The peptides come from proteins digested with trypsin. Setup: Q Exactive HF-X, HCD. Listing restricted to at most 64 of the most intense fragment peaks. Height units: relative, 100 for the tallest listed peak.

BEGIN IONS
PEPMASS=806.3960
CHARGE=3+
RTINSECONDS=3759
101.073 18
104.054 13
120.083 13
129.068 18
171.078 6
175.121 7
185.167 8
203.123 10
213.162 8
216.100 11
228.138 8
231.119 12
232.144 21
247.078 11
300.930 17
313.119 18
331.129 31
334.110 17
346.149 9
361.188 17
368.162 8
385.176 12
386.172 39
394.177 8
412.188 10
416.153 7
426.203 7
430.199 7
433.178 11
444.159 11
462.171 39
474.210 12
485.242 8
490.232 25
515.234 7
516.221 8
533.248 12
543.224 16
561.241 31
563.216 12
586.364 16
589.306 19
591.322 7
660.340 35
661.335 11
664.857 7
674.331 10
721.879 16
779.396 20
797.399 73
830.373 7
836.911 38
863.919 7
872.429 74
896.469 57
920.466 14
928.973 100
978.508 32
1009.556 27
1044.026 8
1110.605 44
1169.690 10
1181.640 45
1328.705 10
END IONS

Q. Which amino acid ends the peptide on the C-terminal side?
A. It is arginine (R).

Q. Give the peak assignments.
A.
m/z 175.12: y1
m/z 232.14: y2
m/z 361.19: y3
m/z 490.23: y4
m/z 589.31: y5
m/z 660.34: y6
m/z 797.40: y7
m/z 896.47: y8
m/z 1009.56: y9
m/z 1110.61: y10
m/z 1181.64: y11
m/z 591.32: y11^2
m/z 1328.71: y12
m/z 664.86: y12^2
m/z 721.88: y13^2
m/z 779.40: y14^2
m/z 836.91: y15^2
m/z 872.43: y16^2
m/z 928.97: y17^2
m/z 978.51: y18^2
m/z 1044.03: y19^2
m/z 129.07: b2
m/z 216.10: b3
m/z 331.13: b4
m/z 462.17: b5
m/z 561.24: b6
m/z 674.33: b7
m/z 863.92: y16-NH3^2
m/z 920.47: y17-NH3^2
m/z 313.12: b4-H2O
m/z 444.16: b5-H2O
m/z 543.22: b6-H2O
m/z 101.07: a2
m/z 533.25: a6
m/z 185.17: internal VL-CO
m/z 203.12: internal MV-CO
m/z 213.16: internal VL
m/z 231.12: internal MV
m/z 247.08: internal DM
m/z 334.11: internal SDM
m/z 346.15: internal DMV
m/z 433.18: internal SDMV
m/z 104.05: M immonium
m/z 120.08: F immonium

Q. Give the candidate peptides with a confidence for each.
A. GASDMVLADDNFATIVHAVEEGR
Reliability: firm, 99%

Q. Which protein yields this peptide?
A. P-type Ca(2+) transporter (KII88_09400, A0AB35G163, Leuconostoc gelidum), residues 647 to 669 (other genes whose proteins hold it: 2).

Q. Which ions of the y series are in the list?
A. y1, y2, y3, y4, y5, y6, y7, y8, y9, y10, y11, y12, y13, y14, y15, y16, y17, y18 and y19.

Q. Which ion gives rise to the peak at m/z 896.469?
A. That's y8 at m/z 896.469, in other words the last 8 residues (VHAVEEGR), charge 1+.

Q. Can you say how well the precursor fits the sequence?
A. The m/z should be 806.3849 in theory, so the error is +13.8 ppm.